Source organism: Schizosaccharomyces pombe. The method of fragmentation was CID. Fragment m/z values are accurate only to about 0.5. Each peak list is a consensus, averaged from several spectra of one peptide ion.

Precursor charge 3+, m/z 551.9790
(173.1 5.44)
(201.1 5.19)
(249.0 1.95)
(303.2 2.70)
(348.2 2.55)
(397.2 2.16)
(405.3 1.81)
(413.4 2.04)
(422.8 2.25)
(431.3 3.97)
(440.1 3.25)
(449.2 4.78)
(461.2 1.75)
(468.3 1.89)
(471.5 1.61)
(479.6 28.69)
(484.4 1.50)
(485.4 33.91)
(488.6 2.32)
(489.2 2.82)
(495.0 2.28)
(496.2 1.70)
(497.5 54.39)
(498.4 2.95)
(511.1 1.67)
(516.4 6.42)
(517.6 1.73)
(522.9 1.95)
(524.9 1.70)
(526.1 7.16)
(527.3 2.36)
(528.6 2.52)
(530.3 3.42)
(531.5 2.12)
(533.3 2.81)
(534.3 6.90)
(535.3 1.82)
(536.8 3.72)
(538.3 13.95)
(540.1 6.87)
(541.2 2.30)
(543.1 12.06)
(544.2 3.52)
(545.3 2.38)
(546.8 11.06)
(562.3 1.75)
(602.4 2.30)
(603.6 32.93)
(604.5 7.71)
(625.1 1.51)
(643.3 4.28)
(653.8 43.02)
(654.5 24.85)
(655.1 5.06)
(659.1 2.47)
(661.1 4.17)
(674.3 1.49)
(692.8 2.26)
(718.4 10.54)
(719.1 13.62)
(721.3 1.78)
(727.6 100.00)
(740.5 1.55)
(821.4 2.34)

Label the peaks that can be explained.
y12 2+ 727.6; y8 2+ 497.5; y11 2+ 653.8; y12 3+ 485.4; y10 2+ 603.6; y12-H2O 3+ or y12-NH3 3+ 479.6; y4-H2O or y9-NH3 2+ 538.3; y9 2+ 546.8; y12-H2O 2+ 718.4; a2 173.1; b2 201.1; b4 449.2; b4-H2O 431.3; b3 348.2

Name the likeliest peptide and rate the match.
SLFTIVPSRPHFPR 99%

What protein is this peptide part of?
Probable mannosyl-oligosaccharide glucosidase (SPAC6G10.09, O14255), residues 394 to 407.

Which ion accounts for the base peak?
At m/z 727.6 the ion is y12 2+, which denotes the last 12 residues (FTIVPSRPHFPR), charge 2+.

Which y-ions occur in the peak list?
y8, y9, y10, y11 and y12.

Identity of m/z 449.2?
The ion at m/z 449.2 is b4, corresponding to the first 4 residues (SLFT), charge 1+.